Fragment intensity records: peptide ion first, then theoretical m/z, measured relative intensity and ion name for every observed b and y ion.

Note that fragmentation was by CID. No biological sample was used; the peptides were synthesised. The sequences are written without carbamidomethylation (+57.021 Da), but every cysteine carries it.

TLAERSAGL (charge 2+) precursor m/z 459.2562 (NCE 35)
189.123=6 y2
215.139=30 b2
286.176=5 b3
347.193=1 y4
352.190=6 y7^2+
393.709=3 b8^2+
408.732=2 y8^2+
415.219=2 b4
503.294=4 y5
571.320=2 b5
632.336=11 y6
658.352=2 b6
703.373=100 y7
729.389=11 b7
786.410=4 b8

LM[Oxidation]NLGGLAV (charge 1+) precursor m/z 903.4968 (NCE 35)
375.170=8 b3
488.254=14 b4
529.334=8 y6
545.275=6 b5
602.297=10 b6
643.377=15 y7
715.381=70 b7
786.418=100 b8
790.413=3 y8

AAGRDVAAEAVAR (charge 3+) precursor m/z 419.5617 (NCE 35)
143.081=10 b2
173.116=8 y3^2+
175.119=27 y1
200.103=1 b3
208.634=5 y4^2+
236.119=2 b5^2+
246.156=48 y2
273.156=14 y5^2+
285.653=11 b6^2+
308.674=43 y6^2+
321.172=38 b7^2+
344.193=17 y7^2+
345.224=100 y3
356.690=64 b8^2+
393.727=2 y8^2+
416.262=6 y4
451.241=1 y9^2+
456.730=88 b10^2+
471.231=8 b5
506.265=39 b11^2+
529.291=5 y10^2+
541.783=12 b12^2+
545.304=83 y5
557.802=45 y11^2+
570.299=32 b6
593.320=9 y12^2+
616.341=42 y6
641.337=67 b7
687.378=6 y7
712.374=35 b8
841.416=6 b9
912.453=4 b10

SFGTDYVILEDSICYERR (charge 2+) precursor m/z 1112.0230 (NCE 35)
331.220=3 y2
508.204=2 b5
623.326=1 y4
671.267=3 b6
727.359=2 y11^2+
770.336=4 b7
776.893=3 y12^2+
783.357=1 y5
858.425=100 y13^2+
883.420=4 b8
896.441=1 y6
915.938=4 y14^2+
966.462=11 y15^2+
983.473=37 y7
994.973=4 y16^2+
996.504=3 b9
1068.507=2 y17^2+
1098.500=6 y8
1125.546=1 b10
1227.542=1 y9
1240.573=6 b11
1340.626=2 y10

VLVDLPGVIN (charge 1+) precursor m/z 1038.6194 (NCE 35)
427.255=2 b4
499.287=91 y5
540.339=6 b5
612.372=10 y6
637.392=2 b6
694.413=12 b7
727.398=3 y7
793.482=76 b8
826.467=6 y8
906.566=100 b9
939.551=3 y9

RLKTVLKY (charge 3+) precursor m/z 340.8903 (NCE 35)
135.600=23 b2^2+
182.081=23 y1
250.171=9 b4^2+
261.668=11 y4^2+
270.192=11 b2
299.705=6 b5^2+
310.176=9 y2
312.192=17 y5^2+
398.287=100 b3
420.295=46 b7^2+
423.260=49 y3
499.335=6 b4
522.329=23 y4
623.376=6 y5

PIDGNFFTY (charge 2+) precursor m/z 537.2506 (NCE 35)
182.081=62 y1
283.129=25 y2
326.171=1 b3
430.197=33 y3
497.235=9 b5
577.266=9 y4
644.304=39 b6
748.330=2 y6
791.372=30 b7
892.420=100 b8

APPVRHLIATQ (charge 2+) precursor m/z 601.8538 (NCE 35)
248.124=23 y2
261.163=2 b5^2+
266.150=2 b3
319.161=16 y3
329.693=1 b6^2+
341.698=4 y6^2+
365.218=5 b4
386.235=9 b7^2+
432.245=13 y4
442.777=55 b8^2+
469.283=45 y8^2+
478.295=53 b9^2+
517.809=36 y9^2+
521.319=24 b5
528.819=100 b10^2+
545.329=38 y5
566.335=67 y10^2+
658.378=9 b6
682.388=9 y6
771.462=39 b7
838.489=5 y7
884.547=81 b8
937.558=5 y8
955.584=38 b9
1034.611=55 y9
1056.631=10 b10

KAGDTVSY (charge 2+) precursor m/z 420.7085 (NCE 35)
182.081=49 y1
269.113=79 y2
330.172=4 b7^2+
368.182=3 y3
372.188=5 b4
469.229=4 y4
473.235=3 b5
572.304=100 b6
641.278=8 y6
659.336=85 b7

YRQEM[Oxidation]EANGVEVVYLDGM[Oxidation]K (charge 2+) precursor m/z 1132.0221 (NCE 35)
351.170=21 y3
466.197=6 y4
577.273=6 b4
579.281=12 y5
597.764=4 b10^2+
613.310=8 y11^2+
662.285=6 b11^2+
705.850=6 y13^2+
711.820=4 b12^2+
724.308=12 b5
742.344=38 y6
761.354=6 b13^2+
841.412=31 y7
842.885=10 b14^2+
843.889=4 y15^2+
853.351=15 b6
899.427=6 b15^2+
908.411=6 y16^2+
924.388=17 b7
940.481=25 y8
956.941=13 b16^2+
972.440=4 y17^2+
985.452=15 b17^2+
1038.431=27 b8
1050.490=10 y18^2+
1058.969=27 b18^2+
1069.523=50 y9
1095.452=33 b9
1194.521=21 b10
1225.613=13 y11
1323.563=25 b11
1339.656=10 y12
1410.693=17 y13
1422.632=35 b12
1521.700=71 b13
1539.736=4 y14
1684.764=25 b14
1686.771=6 y15
1797.848=15 b15
1912.875=100 b16
1943.873=2 y17
1969.896=6 b17

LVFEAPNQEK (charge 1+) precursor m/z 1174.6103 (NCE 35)
404.214=2 y3
489.271=1 b4
518.257=6 y4
560.308=2 b5
615.310=100 y5
686.347=51 y6
771.404=1 b7
815.389=11 y7
899.462=4 b8
962.458=34 y8
1028.505=10 b9
1061.526=2 y9

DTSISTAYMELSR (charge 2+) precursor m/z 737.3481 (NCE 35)
262.151=12 y2
304.114=7 b3
375.235=13 y3
417.198=11 b4
435.213=6 y7^2+
485.737=8 y8^2+
504.278=33 y4
529.253=4 y9^2+
585.795=4 y10^2+
605.278=10 b6
629.311=16 y11^2+
635.318=39 y5
676.315=22 b7
679.835=6 y12^2+
798.381=80 y6
839.378=13 b8
869.419=37 y7
970.466=49 y8
1057.498=100 y9
1099.461=8 b10
1170.582=10 y10
1212.545=16 b11
1257.614=8 y11
1299.577=8 b12

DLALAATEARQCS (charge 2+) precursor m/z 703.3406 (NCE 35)
229.118=6 b2
266.081=14 y2
300.155=18 b3
394.139=17 y3
413.239=14 b4
426.187=1 y7^2+
461.706=2 y8^2+
484.277=28 b5
497.225=12 y9^2+
506.775=6 b10^2+
550.240=54 y4
553.767=10 y10^2+
555.314=29 b6
570.804=27 b11^2+
589.285=14 y11^2+
621.277=66 y5
645.827=20 y12^2+
650.819=100 b12^2+
656.361=23 b7
750.320=31 y6
785.404=27 b8
851.368=45 y7
856.441=35 b9
922.405=44 y8
993.442=34 y9
1012.542=57 b10
1106.526=6 y10
1140.601=52 b11
1177.563=2 y11